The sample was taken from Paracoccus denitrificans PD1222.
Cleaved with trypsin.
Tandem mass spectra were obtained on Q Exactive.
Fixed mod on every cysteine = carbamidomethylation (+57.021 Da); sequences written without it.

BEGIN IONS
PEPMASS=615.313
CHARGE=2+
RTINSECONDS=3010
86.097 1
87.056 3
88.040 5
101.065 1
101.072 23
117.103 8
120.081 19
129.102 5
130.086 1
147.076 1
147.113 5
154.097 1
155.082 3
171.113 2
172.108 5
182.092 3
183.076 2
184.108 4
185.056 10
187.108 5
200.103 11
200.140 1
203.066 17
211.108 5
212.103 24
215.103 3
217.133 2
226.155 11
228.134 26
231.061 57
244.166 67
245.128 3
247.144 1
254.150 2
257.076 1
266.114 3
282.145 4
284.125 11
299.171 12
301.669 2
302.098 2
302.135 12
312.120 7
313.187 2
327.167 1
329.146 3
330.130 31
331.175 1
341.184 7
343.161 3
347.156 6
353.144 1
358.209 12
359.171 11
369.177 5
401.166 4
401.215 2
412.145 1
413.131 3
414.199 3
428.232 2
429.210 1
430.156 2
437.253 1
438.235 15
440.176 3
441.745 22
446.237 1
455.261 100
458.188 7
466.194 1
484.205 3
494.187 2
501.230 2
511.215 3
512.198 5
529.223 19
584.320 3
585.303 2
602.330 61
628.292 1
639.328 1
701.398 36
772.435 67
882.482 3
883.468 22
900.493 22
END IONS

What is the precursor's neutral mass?
Taking the proton mass 1.00728 off the m/z and then multiplying by 2 gives 1228.611 Da.

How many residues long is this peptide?
11 residues.

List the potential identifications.
DDVQAVFPNPK
Probability correct: 99%

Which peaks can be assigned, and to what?
147.11 -> y1, 244.17 -> y2, 358.21 -> y3, 455.26 -> y4, 602.33 -> y5, 301.67 -> y5++, 701.40 -> y6, 772.44 -> y7, 900.49 -> y8, 231.06 -> b2, 330.13 -> b3, 458.19 -> b4, 529.22 -> b5, 628.29 -> b6, 129.10 -> y1-H2O, 130.09 -> y1-NH3, 226.16 -> y2-H2O, 341.18 -> y3-NH3, 437.25 -> y4-H2O, 438.24 -> y4-NH3, 585.30 -> y5-NH3, 883.47 -> y8-NH3, 312.12 -> b3-H2O, 440.18 -> b4-H2O, 511.22 -> b5-H2O, 512.20 -> b5-NH3, 88.04 -> a1, 203.07 -> a2, 302.14 -> a3, 501.23 -> a5, 171.11 -> internal AV, 172.11 -> internal QA-CO, 184.11 -> internal PN-CO, 187.11 -> internal DV-CO, 200.10 -> internal QA, 200.14 -> internal VQ-CO, 212.10 -> internal PN, 215.10 -> internal DV, 217.13 -> internal FP-CO, 228.13 -> internal VQ, 245.13 -> internal FP, 247.14 -> internal VF, 299.17 -> internal VQA, 343.16 -> internal DVQ, 359.17 -> internal FPN, 414.20 -> internal DVQA, 446.24 -> internal QAVF, 87.06 -> immonium N, 101.07 -> immonium Q, 120.08 -> immonium F